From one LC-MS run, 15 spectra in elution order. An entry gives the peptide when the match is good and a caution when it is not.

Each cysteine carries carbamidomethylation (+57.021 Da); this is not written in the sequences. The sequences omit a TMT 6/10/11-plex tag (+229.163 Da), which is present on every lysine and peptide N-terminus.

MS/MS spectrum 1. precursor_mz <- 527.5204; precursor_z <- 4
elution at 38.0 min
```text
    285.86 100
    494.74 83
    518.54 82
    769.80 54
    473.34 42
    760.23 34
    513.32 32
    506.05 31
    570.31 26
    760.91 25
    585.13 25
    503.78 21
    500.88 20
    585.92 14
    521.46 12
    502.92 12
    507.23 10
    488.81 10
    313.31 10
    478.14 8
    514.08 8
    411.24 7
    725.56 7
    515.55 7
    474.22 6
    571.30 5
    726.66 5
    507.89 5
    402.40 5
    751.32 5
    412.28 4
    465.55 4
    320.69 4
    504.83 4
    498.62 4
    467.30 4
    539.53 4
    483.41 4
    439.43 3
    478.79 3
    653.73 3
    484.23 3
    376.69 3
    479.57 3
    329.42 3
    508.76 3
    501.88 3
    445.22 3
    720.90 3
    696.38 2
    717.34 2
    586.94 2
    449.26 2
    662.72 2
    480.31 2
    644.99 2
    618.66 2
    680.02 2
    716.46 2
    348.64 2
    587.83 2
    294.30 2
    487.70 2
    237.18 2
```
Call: SRSPGTPAGEGSGS(ph)PPK, probability 0.65 or SRS(ph)PGTPAGEGSGSPPK, probability 0.10 or SRSPGTPAGEGS(ph)GSPPK, probability 0.05
The site of the modification is ambiguous.
Annotated peaks for the first candidate:
570.31 → y3
285.86 → y3^2
585.13 → b10^2
769.80 → b14^2
473.34 → y2 or b2
571.30 → y3 13C

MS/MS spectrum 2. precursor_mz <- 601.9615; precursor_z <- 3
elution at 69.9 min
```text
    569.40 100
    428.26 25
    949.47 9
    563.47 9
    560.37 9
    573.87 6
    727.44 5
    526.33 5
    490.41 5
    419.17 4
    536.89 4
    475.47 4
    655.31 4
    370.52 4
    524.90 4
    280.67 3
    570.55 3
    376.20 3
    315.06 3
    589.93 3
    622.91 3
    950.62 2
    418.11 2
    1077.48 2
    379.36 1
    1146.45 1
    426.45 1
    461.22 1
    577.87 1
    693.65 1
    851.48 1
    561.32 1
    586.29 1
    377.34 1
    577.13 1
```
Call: STPAS(ph)PVQS(ph)PSK, probability 0.98
Modifications: phosphorylation on S5 and phosphorylation on S9
Elemental formula: C66[13C]8H126N16[15N]2O29P2
Precursor error: +0.2 ppm
Order not fixed by the main ion series: S1-A4, P6-V7, P10-S11
Annotated peaks:
376.20 → y1
560.37 → y3
280.67 → y3^2
727.44 → y4
428.26 → y5^2
526.33 → y7^2
586.29 → b4
949.47 → b7
475.47 → b7^2
1077.48 → b8
315.06 → y4-H3PO4^2
655.31 → b5-H3PO4
851.48 → b7-H3PO4
490.41 → b8-H3PO4^2
1146.45 → b9-H3PO4
573.87 → b9-H3PO4^2
569.40 → precursor-H3PO4^3
561.32 → y3 13C
950.62 → b7 13C

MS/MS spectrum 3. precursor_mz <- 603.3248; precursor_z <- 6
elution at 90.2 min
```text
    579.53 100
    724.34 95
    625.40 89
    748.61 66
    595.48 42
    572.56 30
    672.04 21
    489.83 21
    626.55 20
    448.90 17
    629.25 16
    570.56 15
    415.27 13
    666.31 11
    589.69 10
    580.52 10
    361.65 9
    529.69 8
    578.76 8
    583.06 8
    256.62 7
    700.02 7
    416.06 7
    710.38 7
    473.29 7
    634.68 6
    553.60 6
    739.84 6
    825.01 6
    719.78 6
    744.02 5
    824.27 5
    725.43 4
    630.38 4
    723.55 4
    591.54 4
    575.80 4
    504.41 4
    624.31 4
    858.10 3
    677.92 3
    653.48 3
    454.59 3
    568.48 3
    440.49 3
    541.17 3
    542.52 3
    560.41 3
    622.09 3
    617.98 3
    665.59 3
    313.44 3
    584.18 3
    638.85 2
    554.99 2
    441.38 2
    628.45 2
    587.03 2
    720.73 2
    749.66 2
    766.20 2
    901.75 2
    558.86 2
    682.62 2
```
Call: GGAPLPPS(ph)GSKDQAVGAGGEFGGHDKPK, probability 0.50 or GGAPLPPSGS(ph)KDQAVGAGGEFGGHDKPK, probability 0.40
The site of the modification is ambiguous.
Annotated peaks for the first candidate:
570.56 → y6^2
629.25 → y15^3
672.04 → y16^3
415.27 → b3
625.40 → b5
626.55 → b5 13C

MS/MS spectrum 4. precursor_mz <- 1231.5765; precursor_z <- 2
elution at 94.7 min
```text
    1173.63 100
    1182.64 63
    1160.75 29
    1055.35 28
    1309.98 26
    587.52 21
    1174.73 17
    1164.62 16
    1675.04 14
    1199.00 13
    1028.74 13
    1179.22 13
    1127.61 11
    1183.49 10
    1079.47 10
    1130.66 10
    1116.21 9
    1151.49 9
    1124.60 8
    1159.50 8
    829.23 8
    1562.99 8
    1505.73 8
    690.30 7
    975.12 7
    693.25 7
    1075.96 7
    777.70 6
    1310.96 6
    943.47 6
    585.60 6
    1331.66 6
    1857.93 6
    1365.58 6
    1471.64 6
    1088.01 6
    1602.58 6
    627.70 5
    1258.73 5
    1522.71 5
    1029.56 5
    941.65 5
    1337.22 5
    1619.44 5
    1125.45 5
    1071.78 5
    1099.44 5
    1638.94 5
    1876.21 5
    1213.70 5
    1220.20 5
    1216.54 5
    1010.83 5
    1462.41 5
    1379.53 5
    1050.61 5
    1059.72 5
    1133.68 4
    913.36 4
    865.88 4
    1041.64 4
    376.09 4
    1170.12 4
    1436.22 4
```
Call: KPASVSPTT(ph)PTS(ph)PTEGEAS, probability 0.50 or KPASVS(ph)PTTPTS(ph)PTEGEAS, probability 0.15 or KPASVSPT(ph)TPTS(ph)PTEGEAS, probability 0.15 or KPASVSPTT(ph)PT(ph)SPTEGEAS, probability 0.05
The site of the modification is ambiguous.
Annotated peaks for the first candidate:
690.30 → y7
1055.35 → y10
587.52 → b1
941.65 → b5
1028.74 → b6
1079.47 → b16^2
1179.22 → b18^2
1522.71 → y15-H3PO4
1602.58 → y15-H2O
1010.83 → b6-H2O
1309.98 → b9-H3PO4
1675.04 → b12-H3PO4
1199.00 → a8
1182.64 → precursor-H3PO4^2
1029.56 → b6 13C
1310.96 → b9-H3PO4 13C

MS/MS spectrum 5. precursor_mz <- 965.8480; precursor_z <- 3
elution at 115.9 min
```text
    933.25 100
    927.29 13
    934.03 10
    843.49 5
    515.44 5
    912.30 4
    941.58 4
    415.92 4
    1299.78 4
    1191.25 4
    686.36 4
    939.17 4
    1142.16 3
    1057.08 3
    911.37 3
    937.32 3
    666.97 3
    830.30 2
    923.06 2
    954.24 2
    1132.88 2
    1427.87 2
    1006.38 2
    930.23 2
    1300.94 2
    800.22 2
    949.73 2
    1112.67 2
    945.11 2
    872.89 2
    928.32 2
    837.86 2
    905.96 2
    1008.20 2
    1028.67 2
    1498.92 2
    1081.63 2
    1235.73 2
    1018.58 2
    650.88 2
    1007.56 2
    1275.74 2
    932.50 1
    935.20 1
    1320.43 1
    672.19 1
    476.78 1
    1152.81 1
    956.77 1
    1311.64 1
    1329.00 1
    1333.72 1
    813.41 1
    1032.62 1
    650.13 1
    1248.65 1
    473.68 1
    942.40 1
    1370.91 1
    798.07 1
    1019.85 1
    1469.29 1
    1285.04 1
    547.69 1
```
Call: VADGQIS(ph)TEVSEAPVASDKPK, probability 0.50 or VADGQIST(ph)EVSEAPVASDKPK, probability 0.45
The site of the modification is ambiguous.
Annotated peaks for the first candidate:
415.92 → y3^2
1299.78 → y8
843.49 → y12^2
1191.25 → y18^2
515.44 → b3
949.73 → y14-H2O^2
1142.16 → y18-H3PO4^2
800.22 → y19-H3PO4^3
1427.87 → b12-H3PO4
927.29 → b17-H3PO4^2
933.25 → precursor-H3PO4^3
1300.94 → y8 13C

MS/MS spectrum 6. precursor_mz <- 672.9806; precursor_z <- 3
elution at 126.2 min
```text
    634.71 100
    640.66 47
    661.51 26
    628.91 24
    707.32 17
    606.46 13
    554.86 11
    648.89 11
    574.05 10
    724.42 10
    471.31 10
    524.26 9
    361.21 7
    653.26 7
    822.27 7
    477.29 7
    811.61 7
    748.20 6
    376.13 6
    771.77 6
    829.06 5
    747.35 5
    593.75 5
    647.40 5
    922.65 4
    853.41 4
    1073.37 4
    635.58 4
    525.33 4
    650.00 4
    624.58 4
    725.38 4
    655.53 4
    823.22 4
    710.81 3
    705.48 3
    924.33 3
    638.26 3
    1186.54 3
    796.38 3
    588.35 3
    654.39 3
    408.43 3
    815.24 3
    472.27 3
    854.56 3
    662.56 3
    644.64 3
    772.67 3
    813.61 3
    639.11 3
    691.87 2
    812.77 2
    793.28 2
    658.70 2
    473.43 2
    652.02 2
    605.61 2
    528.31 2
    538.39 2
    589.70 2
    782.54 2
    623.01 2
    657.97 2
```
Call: VAAPSSS(ph)PSAEAEYWR, probability 0.75 or VAAPSS(ph)SPSAEAEYWR, probability 0.15 or VAAPSSSPS(ph)AEAEYWR, probability 0.10
The site of the modification is ambiguous.
Annotated peaks for the first candidate:
361.21 → y2
524.26 → y3
653.26 → y4
853.41 → y6
924.33 → y7
554.86 → y9^2
471.31 → b3
655.53 → b5
747.35 → b13^2
707.32 → y5-NH3
574.05 → b10-H2O^2
724.42 → y5 or b6-H2O
640.66 → precursor-H3PO4^3
472.27 → b3 13C
525.33 → y3 13C
654.39 → y4 13C
854.56 → y6 13C

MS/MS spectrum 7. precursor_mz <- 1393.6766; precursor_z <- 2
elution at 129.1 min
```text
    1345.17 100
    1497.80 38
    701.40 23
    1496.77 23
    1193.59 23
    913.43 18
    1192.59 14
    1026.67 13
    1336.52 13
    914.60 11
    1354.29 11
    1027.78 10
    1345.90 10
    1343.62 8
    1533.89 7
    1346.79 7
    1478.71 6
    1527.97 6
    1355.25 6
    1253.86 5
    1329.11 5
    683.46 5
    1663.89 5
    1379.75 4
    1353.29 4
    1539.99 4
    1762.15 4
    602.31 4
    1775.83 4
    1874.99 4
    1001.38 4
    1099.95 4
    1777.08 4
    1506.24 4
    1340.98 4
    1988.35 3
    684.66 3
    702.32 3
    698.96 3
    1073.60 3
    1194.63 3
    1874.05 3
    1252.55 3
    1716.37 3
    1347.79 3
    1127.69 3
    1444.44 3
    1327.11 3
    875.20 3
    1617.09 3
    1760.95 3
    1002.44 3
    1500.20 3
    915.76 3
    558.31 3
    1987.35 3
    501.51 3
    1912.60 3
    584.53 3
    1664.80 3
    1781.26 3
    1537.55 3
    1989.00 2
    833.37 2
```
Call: AAETVPDLPS(ph)PPTEAPAPASNTSTR, probability 0.95
Modifications: phosphorylation on S10
Elemental formula: C113[13C]4H190N30[15N]O45P
Precursor error: +0.4 ppm
Order not fixed by the main ion series: A1-E3, P11-A15, P16-A17, P18-R25
Annotated peaks:
833.37 → y8
1001.38 → y10
1496.77 → y15
1663.89 → y16
1760.95 → y17
1874.05 → y18
1989.00 → y19
501.51 → b3
602.31 → b4
701.40 → b5
913.43 → b7
1026.67 → b8
1478.71 → y15-H2O
1775.83 → y18-H3PO4
584.53 → b4-H2O
683.46 → b5-H2O
1192.59 → b10-H3PO4
1617.09 → b14-H3PO4
1345.17 → precursor-H3PO4^2
702.32 → b5 13C
914.60 → b7 13C
1002.44 → y10 13C
1027.78 → b8 13C
1664.80 → y16 13C
1874.99 → y18 13C

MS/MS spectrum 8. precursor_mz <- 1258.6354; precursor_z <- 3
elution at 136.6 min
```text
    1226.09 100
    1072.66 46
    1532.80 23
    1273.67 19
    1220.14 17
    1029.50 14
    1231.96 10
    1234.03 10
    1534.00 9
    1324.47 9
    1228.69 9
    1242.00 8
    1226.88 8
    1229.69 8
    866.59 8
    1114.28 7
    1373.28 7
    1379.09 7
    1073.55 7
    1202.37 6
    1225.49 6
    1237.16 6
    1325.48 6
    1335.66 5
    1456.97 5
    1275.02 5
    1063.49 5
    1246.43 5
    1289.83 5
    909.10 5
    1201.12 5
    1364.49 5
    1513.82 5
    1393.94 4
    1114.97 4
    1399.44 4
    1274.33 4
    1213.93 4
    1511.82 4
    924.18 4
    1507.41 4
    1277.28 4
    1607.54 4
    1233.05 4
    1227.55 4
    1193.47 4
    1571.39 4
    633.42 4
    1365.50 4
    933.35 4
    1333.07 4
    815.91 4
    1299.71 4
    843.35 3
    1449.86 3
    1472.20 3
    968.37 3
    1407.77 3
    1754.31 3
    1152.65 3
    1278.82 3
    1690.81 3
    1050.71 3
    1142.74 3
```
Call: TQSESETQESLT(ph)PSEVTKPFPPSDASVK, probability 0.80
Annotated peaks:
633.42 → y4
1029.50 → y8
1273.67 → y10
1220.14 → y18^2
1449.86 → b11
1299.71 → b19^2
1513.82 → b23^2
1571.39 → b24^2
1114.28 → y17-H3PO4^2
1278.82 → y20-H3PO4^2
1532.80 → b12-H3PO4
1202.37 → b18-H3PO4^2
1242.00 → b18-H2O^2
1324.47 → b20-H3PO4^2
1072.66 → b17^2 or y16^2
1226.09 → precursor-H3PO4^3
1534.00 → b12-H3PO4 13C

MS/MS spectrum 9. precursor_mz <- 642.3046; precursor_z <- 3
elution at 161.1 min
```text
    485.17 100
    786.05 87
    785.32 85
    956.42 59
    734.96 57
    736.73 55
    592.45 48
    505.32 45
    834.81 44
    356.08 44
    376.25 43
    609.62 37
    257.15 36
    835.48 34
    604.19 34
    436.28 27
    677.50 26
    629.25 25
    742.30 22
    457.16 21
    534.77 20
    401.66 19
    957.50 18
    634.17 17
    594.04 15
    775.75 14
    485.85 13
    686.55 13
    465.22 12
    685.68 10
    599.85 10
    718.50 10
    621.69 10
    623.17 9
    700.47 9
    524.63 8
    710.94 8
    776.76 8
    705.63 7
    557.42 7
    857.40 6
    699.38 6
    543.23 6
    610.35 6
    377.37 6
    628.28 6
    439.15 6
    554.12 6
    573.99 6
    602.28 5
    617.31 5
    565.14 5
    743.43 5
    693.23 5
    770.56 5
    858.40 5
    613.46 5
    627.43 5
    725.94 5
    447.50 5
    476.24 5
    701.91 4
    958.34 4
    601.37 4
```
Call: not identified

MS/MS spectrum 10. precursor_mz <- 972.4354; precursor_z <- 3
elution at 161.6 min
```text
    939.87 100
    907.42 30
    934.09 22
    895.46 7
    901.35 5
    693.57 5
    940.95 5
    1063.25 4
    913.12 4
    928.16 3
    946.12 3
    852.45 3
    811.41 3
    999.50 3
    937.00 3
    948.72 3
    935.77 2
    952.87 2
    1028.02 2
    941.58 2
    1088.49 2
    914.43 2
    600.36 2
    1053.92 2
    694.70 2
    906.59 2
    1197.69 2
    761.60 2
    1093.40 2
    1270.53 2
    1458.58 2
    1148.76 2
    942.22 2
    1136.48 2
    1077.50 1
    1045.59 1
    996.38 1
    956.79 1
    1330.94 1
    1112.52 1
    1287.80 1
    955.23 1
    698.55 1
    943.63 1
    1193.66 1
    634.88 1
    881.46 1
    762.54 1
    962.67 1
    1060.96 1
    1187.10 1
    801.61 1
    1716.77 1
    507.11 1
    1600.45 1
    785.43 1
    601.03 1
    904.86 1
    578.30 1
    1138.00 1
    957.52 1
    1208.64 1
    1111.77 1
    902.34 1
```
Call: IAELEEERS(ph)QGS(ph)TSNSDWMK, probability 0.50 or IAELEEERS(ph)QGSTS(ph)NSDWMK, probability 0.20 or IAELEEERS(ph)QGST(ph)SNSDWMK, probability 0.10 or IAELEEERSQGS(ph)TS(ph)NSDWMK, probability 0.05
The site of the modification is ambiguous.
Annotated peaks for the first candidate:
693.57 → y3
895.46 → y5
937.00 → y13^2
952.87 → y14-H3PO4^2
901.35 → b13-H2O^2
1063.25 → b17-H3PO4^2
939.87 → precursor-H3PO4^3
694.70 → y3 13C

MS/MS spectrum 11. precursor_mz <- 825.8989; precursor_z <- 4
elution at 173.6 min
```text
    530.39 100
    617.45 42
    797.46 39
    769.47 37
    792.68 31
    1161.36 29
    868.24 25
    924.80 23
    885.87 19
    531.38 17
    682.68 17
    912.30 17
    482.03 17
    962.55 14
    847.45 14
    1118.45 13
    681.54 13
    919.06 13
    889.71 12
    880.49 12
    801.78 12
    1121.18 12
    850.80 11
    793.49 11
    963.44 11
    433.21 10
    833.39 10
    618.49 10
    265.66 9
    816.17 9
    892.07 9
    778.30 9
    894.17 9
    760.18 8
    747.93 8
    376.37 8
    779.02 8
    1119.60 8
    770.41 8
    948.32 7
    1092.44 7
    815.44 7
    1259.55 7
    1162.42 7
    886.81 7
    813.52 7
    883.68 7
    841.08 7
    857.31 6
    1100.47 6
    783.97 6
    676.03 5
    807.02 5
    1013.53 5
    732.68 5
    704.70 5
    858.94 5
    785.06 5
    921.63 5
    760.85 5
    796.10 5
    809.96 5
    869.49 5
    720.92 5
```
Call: GYSYFTGSS(ph)PPLSPSTPSESPTFSPGK, probability 0.45 or GYSYFTGSSPPLS(ph)PSTPSESPTFSPGK, probability 0.30 or GYSYFTGSSPPLSPST(ph)PSESPTFSPGK, probability 0.05
The site of the modification is ambiguous.
Annotated peaks for the first candidate:
376.37 → y1
530.39 → y3
265.66 → y3^2
617.45 → y4
962.55 → y7
482.03 → y7^2
732.68 → y12^2
868.24 → y15^2
924.80 → y16^2
847.45 → b5
948.32 → b6
1092.44 → b8
1259.55 → b9
815.44 → y14-H2O^2
858.94 → y15-H2O^2
778.30 → b13-H3PO4^2
1121.18 → b20-H3PO4^2
801.78 → precursor-H3PO4^4
531.38 → y3 13C
618.49 → y4 13C
963.44 → y7 13C

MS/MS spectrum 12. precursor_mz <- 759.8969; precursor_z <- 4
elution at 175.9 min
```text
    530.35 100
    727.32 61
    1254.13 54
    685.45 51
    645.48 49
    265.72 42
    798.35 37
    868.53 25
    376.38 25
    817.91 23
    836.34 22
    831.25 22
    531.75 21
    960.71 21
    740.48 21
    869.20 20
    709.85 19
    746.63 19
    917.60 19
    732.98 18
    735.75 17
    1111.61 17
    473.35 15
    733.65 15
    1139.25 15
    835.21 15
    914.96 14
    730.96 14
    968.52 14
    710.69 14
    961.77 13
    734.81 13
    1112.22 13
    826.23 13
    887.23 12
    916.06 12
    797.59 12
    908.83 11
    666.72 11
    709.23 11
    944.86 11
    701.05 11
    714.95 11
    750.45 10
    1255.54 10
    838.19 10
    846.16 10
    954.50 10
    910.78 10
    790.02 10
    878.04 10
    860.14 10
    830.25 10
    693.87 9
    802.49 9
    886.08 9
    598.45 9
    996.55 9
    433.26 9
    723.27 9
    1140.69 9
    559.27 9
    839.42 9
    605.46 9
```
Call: VLTPTQVMNRPSS(ph)ISWDGLDPGK, probability 0.50 or VLTPTQVMNRPS(ph)SISWDGLDPGK, probability 0.40 or VLTPTQVMNRPSSIS(ph)WDGLDPGK, probability 0.05
The site of the modification is ambiguous.
Annotated peaks for the first candidate:
376.38 → y1
433.26 → y2
530.35 → y3
265.72 → y3^2
645.48 → y4
968.52 → b7
685.45 → b10^2
917.60 → b14^2
1111.61 → b17^2
1254.13 → b20^2
740.48 → y5-H2O
797.59 → y6-H2O
868.53 → b14-H3PO4^2
735.75 → precursor-H3PO4^4

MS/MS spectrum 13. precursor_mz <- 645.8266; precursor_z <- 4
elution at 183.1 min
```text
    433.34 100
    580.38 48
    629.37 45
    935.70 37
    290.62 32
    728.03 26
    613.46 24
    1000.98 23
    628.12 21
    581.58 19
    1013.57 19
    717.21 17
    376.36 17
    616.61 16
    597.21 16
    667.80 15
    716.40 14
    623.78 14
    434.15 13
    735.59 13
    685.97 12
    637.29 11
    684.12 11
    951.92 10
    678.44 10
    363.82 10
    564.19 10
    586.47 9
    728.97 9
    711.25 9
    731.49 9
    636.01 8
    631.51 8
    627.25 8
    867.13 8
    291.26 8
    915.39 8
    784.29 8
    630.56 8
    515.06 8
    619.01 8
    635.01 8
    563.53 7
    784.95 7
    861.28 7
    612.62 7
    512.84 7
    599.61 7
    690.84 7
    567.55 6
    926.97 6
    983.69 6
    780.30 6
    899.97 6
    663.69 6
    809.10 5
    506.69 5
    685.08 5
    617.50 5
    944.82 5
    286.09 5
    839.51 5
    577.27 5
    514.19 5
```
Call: ATLSDS(ph)EIETNSATSAIFGK, probability 0.45 or ATLS(ph)DSEIETNSATSAIFGK, probability 0.25 or AT(ph)LSDSEIETNSATSAIFGK, probability 0.15
The site of the modification is ambiguous.
Annotated peaks for the first candidate:
376.36 → y1
433.34 → y2
580.38 → y3
290.62 → y3^2
728.03 → y12^2
1013.57 → b7
1000.98 → b17^2
899.97 → b15-H2O^2
935.70 → b16-H2O^2
951.92 → b17-H3PO4^2
434.15 → y2 13C

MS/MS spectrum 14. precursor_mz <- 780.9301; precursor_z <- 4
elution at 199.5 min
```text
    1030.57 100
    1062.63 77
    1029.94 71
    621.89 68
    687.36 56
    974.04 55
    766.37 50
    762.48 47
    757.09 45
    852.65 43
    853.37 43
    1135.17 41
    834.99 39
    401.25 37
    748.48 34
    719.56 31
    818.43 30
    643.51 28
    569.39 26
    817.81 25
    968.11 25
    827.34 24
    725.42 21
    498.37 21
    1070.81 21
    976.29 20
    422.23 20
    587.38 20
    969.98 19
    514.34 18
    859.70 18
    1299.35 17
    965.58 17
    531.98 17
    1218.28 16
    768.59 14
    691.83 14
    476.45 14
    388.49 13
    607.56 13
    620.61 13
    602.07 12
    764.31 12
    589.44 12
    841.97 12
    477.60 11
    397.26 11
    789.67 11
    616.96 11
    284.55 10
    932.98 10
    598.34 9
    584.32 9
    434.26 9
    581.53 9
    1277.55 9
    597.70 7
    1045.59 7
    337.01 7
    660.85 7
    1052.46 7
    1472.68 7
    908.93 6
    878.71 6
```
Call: KPSPTQAAET(ph)PALDLPLPSVPAPATL, probability 0.45 or KPS(ph)PTQAAETPALDLPLPSVPAPATL, probability 0.40 or KPSPT(ph)QAAETPALDLPLPSVPAPATL, probability 0.10
The site of the modification is ambiguous.
Annotated peaks for the first candidate:
401.25 → y4
569.39 → y6
852.65 → y9
965.58 → y10
1062.63 → y11
587.38 → b1
620.61 → b8^2
859.70 → b12^2
1135.17 → b17^2
1045.59 → y11-NH3
1218.28 → b19-H2O^2
1029.94 → b15^2 or b16-H3PO4^2

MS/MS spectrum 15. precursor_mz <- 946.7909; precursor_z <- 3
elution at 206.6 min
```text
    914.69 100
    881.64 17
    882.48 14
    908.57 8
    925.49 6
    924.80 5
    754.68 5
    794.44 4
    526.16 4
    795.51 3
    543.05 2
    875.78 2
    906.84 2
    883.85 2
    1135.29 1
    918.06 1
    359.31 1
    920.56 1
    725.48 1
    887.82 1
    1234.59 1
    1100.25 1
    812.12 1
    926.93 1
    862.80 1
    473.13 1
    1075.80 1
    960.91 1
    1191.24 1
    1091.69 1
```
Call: ELALS(ph)S(ph)PEDLTQDFEELKR, probability 0.75 or ELALSS(ph)PEDLT(ph)QDFEELKR, probability 0.10
The site of the modification is ambiguous.
Annotated peaks for the first candidate:
754.68 → y10^2
924.80 → y13^2
725.48 → b5-H3PO4

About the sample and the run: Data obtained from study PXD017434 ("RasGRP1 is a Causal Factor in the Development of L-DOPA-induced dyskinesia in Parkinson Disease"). The sample under study is from Mus musculus. The sample: material: striatum; treatment: L-DOPA; extract: phosphopeptide enrichment (Fe-NTA). The proteins underwent trypsin digestion. Mass spectrometer: Orbitrap Fusion. Fragmentation method: CID. Fragment tolerance: 0.5 m/z.